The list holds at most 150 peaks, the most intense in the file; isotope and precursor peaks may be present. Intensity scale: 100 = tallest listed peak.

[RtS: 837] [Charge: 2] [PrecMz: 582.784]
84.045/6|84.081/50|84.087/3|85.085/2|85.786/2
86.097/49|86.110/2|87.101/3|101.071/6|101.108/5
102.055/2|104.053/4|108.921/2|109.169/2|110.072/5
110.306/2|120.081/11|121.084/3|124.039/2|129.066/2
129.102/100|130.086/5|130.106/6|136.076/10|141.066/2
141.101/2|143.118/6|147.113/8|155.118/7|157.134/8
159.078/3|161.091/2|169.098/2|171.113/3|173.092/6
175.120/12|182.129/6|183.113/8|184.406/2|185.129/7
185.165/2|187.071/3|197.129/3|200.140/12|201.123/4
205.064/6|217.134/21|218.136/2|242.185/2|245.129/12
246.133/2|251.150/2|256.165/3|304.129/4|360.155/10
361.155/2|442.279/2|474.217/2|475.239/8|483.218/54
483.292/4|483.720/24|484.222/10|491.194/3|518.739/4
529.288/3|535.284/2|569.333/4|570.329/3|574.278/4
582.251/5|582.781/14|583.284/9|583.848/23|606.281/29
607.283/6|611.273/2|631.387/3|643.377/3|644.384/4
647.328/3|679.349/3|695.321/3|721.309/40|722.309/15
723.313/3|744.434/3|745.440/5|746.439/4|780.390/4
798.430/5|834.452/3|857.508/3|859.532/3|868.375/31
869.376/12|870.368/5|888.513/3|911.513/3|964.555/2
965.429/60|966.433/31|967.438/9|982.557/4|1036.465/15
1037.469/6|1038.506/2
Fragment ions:
175.120  y1 +R
475.239  y3 +WN
606.281  y4 +M
721.309  y5 +D
868.375  y6 +F
965.429  y7 +P
483.218  y7++
1036.465  y8 +A
518.739  y8++
200.140  b2 +KA
474.217  y7-H2O++
182.129  b2-H2O
183.113  b2-NH3
101.108  a1
582.781  prec++
360.155  int PFD
491.194  int PFDM
84.081  imm K-NH3
104.053  imm M
120.081  imm F
85.085  imm K-NH3 isotope
121.084  imm F isotope
483.720  y7++ isotope
484.222  y7++ 2nd isotope
583.284  prec++ isotope
607.283  y4 isotope
722.309  y5 isotope
723.313  y5 2nd isotope
869.376  y6 isotope
966.433  y7 isotope
967.438  y7 2nd isotope
1037.469  y8 isotope
ID: KAPFDMWNR
Confidence: 0.99
PTMs: none
Calculated monoisotopic mass: 1163.5546 Da
Share of listed intensity explained: 53%
Cleavages seen: 7 of 8
Neutral mass: 1163.553 Da
Order not shown by the fragments: W7-N8

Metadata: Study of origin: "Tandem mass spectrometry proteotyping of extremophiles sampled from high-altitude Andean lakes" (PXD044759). Sample conditions: organism: unclassified Chromatiaceae bacterium; strain: isolate SS13; material: cells. Digestion protease: trypsin. Data acquired on Q Exactive HF.